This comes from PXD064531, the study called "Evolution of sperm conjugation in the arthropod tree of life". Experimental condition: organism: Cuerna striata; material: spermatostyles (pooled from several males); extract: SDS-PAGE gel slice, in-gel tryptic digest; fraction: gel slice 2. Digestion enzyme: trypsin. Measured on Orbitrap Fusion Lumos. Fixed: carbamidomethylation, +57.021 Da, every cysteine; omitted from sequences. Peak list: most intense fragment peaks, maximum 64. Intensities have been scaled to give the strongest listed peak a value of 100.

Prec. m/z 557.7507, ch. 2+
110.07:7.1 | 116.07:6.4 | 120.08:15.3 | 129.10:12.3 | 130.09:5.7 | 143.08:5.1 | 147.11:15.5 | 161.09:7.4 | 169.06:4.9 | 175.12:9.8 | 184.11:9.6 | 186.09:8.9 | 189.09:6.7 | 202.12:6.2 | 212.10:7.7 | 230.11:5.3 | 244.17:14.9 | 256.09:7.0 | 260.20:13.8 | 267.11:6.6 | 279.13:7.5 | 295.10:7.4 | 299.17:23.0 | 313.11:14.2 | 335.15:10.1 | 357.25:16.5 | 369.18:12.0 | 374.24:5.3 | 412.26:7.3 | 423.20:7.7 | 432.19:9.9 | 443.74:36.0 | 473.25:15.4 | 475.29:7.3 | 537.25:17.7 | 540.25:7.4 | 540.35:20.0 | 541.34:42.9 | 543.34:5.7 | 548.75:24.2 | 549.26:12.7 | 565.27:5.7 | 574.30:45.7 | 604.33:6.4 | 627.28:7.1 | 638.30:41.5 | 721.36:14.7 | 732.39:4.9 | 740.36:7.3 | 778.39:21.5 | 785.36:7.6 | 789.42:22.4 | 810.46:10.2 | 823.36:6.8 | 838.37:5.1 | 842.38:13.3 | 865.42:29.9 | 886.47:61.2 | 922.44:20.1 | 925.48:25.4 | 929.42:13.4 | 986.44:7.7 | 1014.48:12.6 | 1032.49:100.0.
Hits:
1. QGSGFTNTM(ox)R: 99%
PTMs: oxidation on M9
Precursor mass error: -0.4 ppm
Bonds covered: 8 of 9
Measured neutral mass: 1113.487 Da
Fragment annotation: immonium F (120.08) | b2-NH3+ (169.06) | y1+ (175.12) | b2+ (186.09) | b3-NH3+ (256.09) | b4-NH3+ (313.11) | y3+ (423.20) | y4-CH4SO+ (473.25) | y4+ (537.25) | precursor-H2O++ (548.75) | y5-CH4SO+ (574.30) | y5+ (638.30) | y6-CH4SO+ (721.36) | y7-CH4SO+ (778.39) | y6+ (785.36) | y7+ (842.38) | y8-CH4SO+ (865.42) | y9-CH4SO+ (922.44) | y8+ (929.42) | y9+ (986.44)